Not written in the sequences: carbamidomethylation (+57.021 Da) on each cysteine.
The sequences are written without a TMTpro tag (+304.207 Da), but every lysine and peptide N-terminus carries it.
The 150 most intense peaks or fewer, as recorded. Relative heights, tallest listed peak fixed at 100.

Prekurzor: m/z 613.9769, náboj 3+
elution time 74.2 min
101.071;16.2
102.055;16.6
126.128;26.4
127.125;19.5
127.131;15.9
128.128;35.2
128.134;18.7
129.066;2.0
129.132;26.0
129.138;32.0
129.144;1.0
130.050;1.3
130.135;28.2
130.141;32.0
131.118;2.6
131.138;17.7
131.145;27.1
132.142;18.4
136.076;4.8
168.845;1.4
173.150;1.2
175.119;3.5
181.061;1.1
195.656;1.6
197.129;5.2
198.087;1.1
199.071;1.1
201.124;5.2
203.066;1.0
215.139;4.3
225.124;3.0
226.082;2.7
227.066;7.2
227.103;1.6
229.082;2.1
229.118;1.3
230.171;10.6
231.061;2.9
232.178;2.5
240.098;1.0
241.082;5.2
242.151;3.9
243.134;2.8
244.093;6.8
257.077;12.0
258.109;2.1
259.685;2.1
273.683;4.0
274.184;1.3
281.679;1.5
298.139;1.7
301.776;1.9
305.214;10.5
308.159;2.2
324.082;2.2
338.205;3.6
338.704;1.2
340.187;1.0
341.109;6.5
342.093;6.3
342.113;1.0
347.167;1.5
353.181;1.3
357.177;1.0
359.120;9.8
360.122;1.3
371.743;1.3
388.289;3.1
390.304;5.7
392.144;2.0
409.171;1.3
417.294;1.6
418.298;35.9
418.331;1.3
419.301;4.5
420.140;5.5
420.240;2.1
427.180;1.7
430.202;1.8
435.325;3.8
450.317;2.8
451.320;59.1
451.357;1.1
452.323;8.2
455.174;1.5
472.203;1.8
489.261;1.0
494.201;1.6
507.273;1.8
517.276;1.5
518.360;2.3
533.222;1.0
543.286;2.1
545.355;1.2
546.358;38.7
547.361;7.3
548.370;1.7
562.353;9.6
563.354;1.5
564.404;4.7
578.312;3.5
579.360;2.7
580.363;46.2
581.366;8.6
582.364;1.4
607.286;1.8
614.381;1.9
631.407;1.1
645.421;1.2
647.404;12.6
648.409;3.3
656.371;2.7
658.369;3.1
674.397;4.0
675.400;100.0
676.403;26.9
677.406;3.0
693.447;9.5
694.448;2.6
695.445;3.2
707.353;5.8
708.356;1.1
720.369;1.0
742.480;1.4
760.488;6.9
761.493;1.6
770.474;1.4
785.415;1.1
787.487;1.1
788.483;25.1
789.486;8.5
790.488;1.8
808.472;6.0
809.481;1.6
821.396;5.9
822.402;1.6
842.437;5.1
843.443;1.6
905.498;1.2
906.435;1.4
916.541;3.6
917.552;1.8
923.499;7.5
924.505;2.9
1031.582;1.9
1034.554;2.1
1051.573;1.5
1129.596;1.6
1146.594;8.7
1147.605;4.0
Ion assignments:
- y1, 175.12
- y3, 347.17
- y4, 494.20
- y5, 607.29
- y6, 720.37
- y8, 906.44
- b1, 420.24
- b2, 507.27
- b3, 578.31
- b4, 707.35
- b5, 821.40
- y4-CH4SO, 430.20
- y5-CH4SO, 543.29
- y6-CH4SO, 656.37
- y7-CH4SO, 785.42
- y8-CH4SO, 842.44
- b2-H2O, 489.26
- Imm-E, 102.06
- whole tag, 305.21
- tag reporter, 126.13
- tag reporter, 127.13
- tag reporter, 127.13
- tag reporter, 128.13
- tag reporter, 128.13
- tag reporter, 129.13
- tag reporter, 129.14
- tag reporter, 129.14
- tag reporter, 130.14
- tag reporter, 130.14
- tag reporter, 131.14
- tag reporter, 131.15
- tag reporter, 132.14
- b4 iso1, 708.36
- b5 iso1, 822.40
- y8-CH4SO iso1, 843.44
Best hit: DSAENLGELLM(ox)GDR (strong, 90%)
Chemical formula: C69[13C]7H127N19[15N]2O29S | Calculated mass: 1838.9005 Da | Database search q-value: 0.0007
Likely interfering peptide: LQEIQDDLEK/3 at m/z 613.68, with y1 451.32, b2 546.36, y2 580.36, b3 675.40, y3 693.45, b4 788.48, y4 808.47, b5 916.54, y5 923.50, b7 1146.59

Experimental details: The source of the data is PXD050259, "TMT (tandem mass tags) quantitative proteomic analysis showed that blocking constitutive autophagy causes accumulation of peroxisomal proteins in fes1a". The specimen is from Arabidopsis thaliana. Sample conditions: material: seedlings; medium: MS solid medium. The digestion used trypsin. Spectra were acquired by HCD fragmentation; the instrument was Q Exactive HF.